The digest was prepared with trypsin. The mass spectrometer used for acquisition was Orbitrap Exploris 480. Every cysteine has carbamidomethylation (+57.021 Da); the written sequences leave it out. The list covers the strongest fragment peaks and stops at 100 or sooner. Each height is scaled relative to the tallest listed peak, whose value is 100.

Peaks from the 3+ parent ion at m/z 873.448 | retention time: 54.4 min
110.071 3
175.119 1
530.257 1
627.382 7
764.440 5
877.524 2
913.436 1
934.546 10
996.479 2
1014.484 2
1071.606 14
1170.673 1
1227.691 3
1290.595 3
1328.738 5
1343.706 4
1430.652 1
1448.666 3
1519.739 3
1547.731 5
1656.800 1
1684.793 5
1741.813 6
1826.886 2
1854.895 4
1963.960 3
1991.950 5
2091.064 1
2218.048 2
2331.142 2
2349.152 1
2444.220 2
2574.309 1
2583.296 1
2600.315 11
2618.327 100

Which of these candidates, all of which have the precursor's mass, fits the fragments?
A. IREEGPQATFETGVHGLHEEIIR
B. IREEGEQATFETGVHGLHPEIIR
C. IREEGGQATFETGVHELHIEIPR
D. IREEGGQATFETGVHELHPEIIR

Answer: B

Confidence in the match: 0.99
Ions assigned: p (2618.327), y9 (1071.606), y8 (934.546), y5 (627.382), b16 (1741.813), b14 (1547.731), b18 (1991.950), y6 (764.440), b15 (1684.793), y12 (1328.738), b17 (1854.895), b13 (1448.666), a18 (1963.960), y11 (1227.691), a14 (1519.739), b11 (1290.595), immonium H (110.071), b9 (1014.484), b20 (2218.048), y7 (877.524), b21 (2331.142), b22 (2444.220), b18(2+) (996.479), y1 (175.119), y10 (1170.673), a15 (1656.800), y21 (2349.152), b8 (913.436), y19 (2091.064), b13-H2O (1430.652)